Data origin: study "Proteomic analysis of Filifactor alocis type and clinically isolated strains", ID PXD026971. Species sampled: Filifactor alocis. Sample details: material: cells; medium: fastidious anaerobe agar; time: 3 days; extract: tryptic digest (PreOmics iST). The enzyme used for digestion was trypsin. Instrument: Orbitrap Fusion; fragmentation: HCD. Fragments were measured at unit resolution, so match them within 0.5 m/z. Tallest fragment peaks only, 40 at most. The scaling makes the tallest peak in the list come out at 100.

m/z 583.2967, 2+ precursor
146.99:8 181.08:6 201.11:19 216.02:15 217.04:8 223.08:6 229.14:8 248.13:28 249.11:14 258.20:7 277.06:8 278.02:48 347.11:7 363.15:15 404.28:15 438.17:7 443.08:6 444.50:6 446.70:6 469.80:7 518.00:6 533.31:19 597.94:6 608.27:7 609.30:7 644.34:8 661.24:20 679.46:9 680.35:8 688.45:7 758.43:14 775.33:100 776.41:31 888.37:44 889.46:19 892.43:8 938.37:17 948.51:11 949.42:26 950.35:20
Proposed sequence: GGYLNQEGVTK
Reliability: 0.99
Close rivals: n/a
Elemental formula: C50H80N14O18; Calculated monoisotopic mass: 1164.5775 Da; Error: +1.2 ppm; Matched intensity: 58%; Bond coverage: 8 of 10; Source protein: Nodulation efficiency protein D (HMPREF0389_01400, D6GTG2); Neutral mass: 1164.579 Da; Stretches of unproven order: G1-Y3
Ion assignments:
* 146.99 = y1
* 248.13 = y2
* 258.20 = y5-H2O 2+
* 278.02 = b3
* 347.11 = y3
* 363.15 = a4
* 404.28 = y4
* 533.31 = y5
* 644.34 = y6-NH3
* 661.24 = y6
* 775.33 = y7
* 776.41 = y7 isotope
* 888.37 = y8
* 889.46 = y8 isotope